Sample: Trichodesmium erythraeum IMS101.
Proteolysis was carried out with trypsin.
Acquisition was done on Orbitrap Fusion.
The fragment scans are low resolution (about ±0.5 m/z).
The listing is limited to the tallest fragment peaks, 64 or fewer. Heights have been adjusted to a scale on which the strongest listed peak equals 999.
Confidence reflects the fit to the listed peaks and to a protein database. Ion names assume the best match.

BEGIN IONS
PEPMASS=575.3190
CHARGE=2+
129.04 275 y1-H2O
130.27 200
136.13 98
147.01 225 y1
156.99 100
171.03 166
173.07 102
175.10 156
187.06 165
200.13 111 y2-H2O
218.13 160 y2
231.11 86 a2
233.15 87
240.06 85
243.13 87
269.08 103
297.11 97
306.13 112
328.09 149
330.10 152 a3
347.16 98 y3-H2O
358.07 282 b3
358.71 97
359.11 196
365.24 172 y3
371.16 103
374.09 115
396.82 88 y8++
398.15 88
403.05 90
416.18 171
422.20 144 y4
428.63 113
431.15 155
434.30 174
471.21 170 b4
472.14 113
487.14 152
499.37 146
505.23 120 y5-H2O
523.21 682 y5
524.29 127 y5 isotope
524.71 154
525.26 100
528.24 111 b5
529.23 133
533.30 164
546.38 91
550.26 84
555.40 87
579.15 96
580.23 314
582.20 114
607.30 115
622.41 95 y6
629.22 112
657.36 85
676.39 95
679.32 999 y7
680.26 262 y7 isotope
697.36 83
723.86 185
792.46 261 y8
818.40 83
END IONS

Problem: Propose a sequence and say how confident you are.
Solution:
1. [Gln->pyro-Glu]-QFVIGVTGFAK | firm

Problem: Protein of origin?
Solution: Circadian clock oscillator protein KaiC (kaiC, Q10Y24), residues 394 to 404.